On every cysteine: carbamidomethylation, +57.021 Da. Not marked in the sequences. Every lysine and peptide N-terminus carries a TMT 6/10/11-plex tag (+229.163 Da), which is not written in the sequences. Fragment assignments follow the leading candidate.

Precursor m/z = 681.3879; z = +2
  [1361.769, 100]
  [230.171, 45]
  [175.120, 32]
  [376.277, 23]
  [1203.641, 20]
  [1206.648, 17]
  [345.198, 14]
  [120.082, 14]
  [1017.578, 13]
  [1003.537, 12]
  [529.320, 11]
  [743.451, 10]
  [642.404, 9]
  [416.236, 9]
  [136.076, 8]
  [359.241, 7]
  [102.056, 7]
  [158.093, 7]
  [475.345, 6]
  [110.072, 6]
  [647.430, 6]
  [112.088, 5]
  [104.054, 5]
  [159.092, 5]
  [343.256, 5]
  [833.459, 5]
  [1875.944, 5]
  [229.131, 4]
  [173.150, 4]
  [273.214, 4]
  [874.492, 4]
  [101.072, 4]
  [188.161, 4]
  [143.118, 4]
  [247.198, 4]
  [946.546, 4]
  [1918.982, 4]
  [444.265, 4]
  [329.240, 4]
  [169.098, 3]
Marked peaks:
y1 +R	175.120
y3 +LA	359.241
y7	833.459
y8 +L	946.546
y9 +A	1017.578
b1 +D	345.198
b2 +A	416.236
b3 +L	529.320
b4 +L	642.404
b5 +T	743.451
b6 +M	874.492
b7 +E	1003.537
y1-NH3	158.093
y2-NH3	229.131
precursor	1361.769
E immonium	102.056
M immonium	104.054
R-NH3 immonium	112.088
whole tag	230.171
Leading candidate: DALLTMELAR - very high, 99%
PTMs: only the fixed ones; Calculated monoisotopic mass: 1360.7587 Da; Mass error: +1.8 ppm; Matched intensity: 67%; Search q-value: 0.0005; Protein match: Transcription termination/antitermination protein NusA (nusA, Q0K9B8); Protein positions: 414-423; Observed mass: 1360.761 Da; Order not shown by the fragments: L8-A9

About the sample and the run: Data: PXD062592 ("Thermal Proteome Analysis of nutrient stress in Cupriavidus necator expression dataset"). The sample derives from Cupriavidus necator H16. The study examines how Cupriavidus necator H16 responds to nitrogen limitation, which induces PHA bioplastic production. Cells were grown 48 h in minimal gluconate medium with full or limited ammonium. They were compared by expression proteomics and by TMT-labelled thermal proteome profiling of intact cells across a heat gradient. Cells lysed in urea or heated over a 30–100 °C gradient then lysed; tryptic digestion, TMT-10plex labelling for thermal profiling; nano-LC C18, 300 min gradient; Q Exactive positive mode, top-12 DDA HCD; MaxQuant search. The sample: strain: H16; material: cells. Protein cleavage by trypsin. Analysis was carried out on Q Exactive. These are deconvoluted peaks, so an ion of higher charge, the precursor included, can appear at its 1+ m/z.